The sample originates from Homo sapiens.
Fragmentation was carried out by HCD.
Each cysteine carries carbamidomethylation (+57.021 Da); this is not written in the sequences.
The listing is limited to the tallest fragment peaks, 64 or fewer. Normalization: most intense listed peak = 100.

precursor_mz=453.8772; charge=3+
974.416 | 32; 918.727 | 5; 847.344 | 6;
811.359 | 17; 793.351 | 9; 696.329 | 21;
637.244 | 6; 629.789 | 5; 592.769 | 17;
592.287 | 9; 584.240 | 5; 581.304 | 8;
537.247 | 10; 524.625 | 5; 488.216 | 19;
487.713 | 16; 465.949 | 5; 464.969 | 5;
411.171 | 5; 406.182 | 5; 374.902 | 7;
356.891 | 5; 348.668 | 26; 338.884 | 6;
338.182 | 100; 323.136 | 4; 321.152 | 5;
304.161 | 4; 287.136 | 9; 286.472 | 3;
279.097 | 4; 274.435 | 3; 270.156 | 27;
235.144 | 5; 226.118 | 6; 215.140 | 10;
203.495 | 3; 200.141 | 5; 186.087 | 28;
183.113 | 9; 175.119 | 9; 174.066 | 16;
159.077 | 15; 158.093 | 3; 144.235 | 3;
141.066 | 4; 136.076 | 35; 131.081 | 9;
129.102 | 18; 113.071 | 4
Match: TGQVYDDKDYR
Match confidence: near certain
Modifications: none | Molecular formula: C58H86N16O22 | Calculated monoisotopic mass: 1358.6103 Da | Bond coverage: 9 of 10
Ion assignments:
974.416 | 32 (y(7)); 918.727 | 5 (?); 847.344 | 6 (?);
811.359 | 17 (y(6)); 793.351 | 9 (y(6)-H2O); 696.329 | 21 (y(5));
637.244 | 6 (?); 629.789 | 5 (y(10)^2); 592.769 | 17 (y(9)-NH3^2);
592.287 | 9 (?); 584.240 | 5 (?); 581.304 | 8 (y(4));
537.247 | 10 (y(8)^2); 524.625 | 5 (?); 488.216 | 19 (y(7)^2 iso1);
487.713 | 16 (y(7)^2); 465.949 | 5 (?); 464.969 | 5 (?);
411.171 | 5 (?); 406.182 | 5 (y(6)^2); 374.902 | 7 (?);
356.891 | 5 (?); 348.668 | 26 (y(5)^2); 338.884 | 6 (?);
338.182 | 100 (y(2)); 323.136 | 4 (?); 321.152 | 5 (y(2)-NH3);
304.161 | 4 (?); 287.136 | 9 (b(3)); 286.472 | 3 (?);
279.097 | 4 (int(YD)); 274.435 | 3 (?); 270.156 | 27 (?);
235.144 | 5 (?); 226.118 | 6 (?); 215.140 | 10 (?);
203.495 | 3 (?); 200.141 | 5 (?); 186.087 | 28 (int(GQ));
183.113 | 9 (?); 175.119 | 9 (y(1)); 174.066 | 16 (?);
159.077 | 15 (b(2)); 158.093 | 3 (y(1)-NH3); 144.235 | 3 (?);
141.066 | 4 (b(2)-H2O); 136.076 | 35 (imm(Y)); 131.081 | 9 (a(2));
129.102 | 18 (?); 113.071 | 4 (?)